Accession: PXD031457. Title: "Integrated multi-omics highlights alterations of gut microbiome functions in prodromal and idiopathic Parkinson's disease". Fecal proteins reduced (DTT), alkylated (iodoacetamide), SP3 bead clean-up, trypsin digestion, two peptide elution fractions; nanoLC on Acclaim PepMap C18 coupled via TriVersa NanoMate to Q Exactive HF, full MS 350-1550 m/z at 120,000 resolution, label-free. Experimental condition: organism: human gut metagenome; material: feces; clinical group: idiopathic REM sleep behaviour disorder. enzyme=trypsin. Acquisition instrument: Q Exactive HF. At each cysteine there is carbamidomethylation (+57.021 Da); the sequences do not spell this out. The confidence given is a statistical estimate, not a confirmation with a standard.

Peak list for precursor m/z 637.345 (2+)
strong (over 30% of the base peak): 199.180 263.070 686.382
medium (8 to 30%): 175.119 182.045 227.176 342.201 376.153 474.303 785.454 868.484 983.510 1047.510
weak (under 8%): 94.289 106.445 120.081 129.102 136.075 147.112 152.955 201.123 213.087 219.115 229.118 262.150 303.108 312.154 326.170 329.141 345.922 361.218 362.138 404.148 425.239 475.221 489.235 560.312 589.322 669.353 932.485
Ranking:
  ILDM(ox)VPDIVSR (0.99)
PTMs: oxidation on M4
Formula: C55H96N14O18S
Share of listed intensity explained: 87%
Order not fixed by the main ion series: P6-D7
Ion assignments:
175.12 y1+
199.18 a2+
201.12 internal LD-CO
213.09 internal PD
227.18 b2+
229.12 internal LD
262.15 y2+
263.07 internal DM(ox)
312.15 internal VPD
326.17 internal PDI
342.20 b3+
361.22 y3+
362.14 internal DM(ox)V
376.15 internal LDM(ox)
425.24 b4-CH4SO+
474.30 y4+
475.22 internal LDM(ox)V
489.24 b4+
669.35 y6-NH3+
686.38 y6+
785.45 y7+
868.48 y8-CH4SO+
932.49 y8+
983.51 y9-CH4SO+
1047.51 y9+